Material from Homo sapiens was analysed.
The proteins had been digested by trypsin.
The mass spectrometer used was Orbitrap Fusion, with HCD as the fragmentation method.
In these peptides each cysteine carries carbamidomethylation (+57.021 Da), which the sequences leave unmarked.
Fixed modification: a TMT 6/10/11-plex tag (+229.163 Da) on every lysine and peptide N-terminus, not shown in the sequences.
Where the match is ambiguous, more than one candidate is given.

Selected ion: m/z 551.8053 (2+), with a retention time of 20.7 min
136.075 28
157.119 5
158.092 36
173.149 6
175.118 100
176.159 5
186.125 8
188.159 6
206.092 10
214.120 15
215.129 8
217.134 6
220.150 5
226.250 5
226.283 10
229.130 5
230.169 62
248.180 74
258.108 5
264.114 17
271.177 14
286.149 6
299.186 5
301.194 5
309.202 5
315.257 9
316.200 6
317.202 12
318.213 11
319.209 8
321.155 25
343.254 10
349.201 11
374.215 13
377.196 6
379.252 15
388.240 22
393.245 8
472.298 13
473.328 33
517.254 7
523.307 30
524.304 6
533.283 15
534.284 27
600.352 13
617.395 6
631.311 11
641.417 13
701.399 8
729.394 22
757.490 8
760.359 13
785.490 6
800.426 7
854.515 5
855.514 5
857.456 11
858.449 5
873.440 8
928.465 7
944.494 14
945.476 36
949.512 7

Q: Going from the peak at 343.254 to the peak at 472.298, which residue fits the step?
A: Difference 129.044, in line with glutamate (E) (residue mass 129.043).

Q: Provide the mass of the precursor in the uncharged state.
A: Applying (m/z − 1.00728) × 2 yields 1101.596 Da.

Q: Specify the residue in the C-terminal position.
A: Arginine, written R.

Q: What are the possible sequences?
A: LEQEAGAR
Reliability: 99%

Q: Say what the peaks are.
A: 158.092 is y1-NH3, 175.118 is y1, 229.130 is y2-NH3, 230.169 is intact tag, 258.108 is int(EAG), 286.149 is y3-NH3, 315.257 is a1, 343.254 is b1, 374.215 is y4, 472.298 is b2, 600.352 is b3, 631.311 is y6, 701.399 is a4, 729.394 is b4, 760.359 is y7, 800.426 is b5, 857.456 is b6